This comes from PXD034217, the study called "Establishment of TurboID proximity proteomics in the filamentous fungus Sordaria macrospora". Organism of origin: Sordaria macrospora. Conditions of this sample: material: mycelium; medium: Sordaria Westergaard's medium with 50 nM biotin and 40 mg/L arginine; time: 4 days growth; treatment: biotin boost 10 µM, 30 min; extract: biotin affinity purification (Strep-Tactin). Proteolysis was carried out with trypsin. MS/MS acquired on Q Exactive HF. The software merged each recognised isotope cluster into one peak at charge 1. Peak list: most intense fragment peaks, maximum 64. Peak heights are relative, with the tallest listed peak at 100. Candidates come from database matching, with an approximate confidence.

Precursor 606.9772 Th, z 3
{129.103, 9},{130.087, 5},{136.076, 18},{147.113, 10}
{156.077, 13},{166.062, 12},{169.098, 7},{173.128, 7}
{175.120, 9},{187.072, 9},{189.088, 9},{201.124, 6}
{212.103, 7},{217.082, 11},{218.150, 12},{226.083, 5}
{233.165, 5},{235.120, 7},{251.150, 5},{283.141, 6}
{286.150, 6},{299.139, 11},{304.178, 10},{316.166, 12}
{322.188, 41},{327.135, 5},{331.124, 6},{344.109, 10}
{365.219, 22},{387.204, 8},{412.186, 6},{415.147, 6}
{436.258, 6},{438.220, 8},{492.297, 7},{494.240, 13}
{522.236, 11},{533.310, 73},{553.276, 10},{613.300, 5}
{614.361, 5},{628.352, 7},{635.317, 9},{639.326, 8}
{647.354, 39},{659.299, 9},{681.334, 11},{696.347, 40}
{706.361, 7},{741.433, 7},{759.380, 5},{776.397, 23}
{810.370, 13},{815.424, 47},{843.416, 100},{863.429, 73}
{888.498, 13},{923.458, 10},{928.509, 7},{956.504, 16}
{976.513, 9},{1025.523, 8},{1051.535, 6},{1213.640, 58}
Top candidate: ALHPGYGFLSENPAFAK
ID confidence: 99%
Modifications: none
Mass error: -0.2 ppm
Matched intensity: 70%
Bonds covered: 12 of 16
Organism: Sordaria macrospora
Neutral mass: 1817.910 Da
Specificity: one end was not made by the enzyme
Residues the ladder does not order: A1-H3, P4-Y6
Fragment ions: b8 (843.416), y5 (533.310), y8 (863.429), a8 (815.424), b3 (322.188), b7 (696.347), y6 (647.354), y7 (776.397), y3 (365.219), Imm-Y (136.076), b9 (956.504), PAF internal (316.166), y2 (218.150), SE internal (217.082), PGYGF internal (522.236), b3-H2O (304.178), y1 (147.113), y9 (976.513), y1-H2O (129.103), SE-CO internal (189.088), PGYGFL internal (635.317), b10-H2O (1025.523), b6 (639.326), PAFA internal (387.204), PA internal (169.098), NP internal (212.103), a9 (928.509), HP internal (235.120), y2-NH3 (201.124), y4 (436.258), NPA internal (283.141), SEN internal (331.124), ENPA internal (412.186), y1-NH3 (130.087), LH internal (251.150)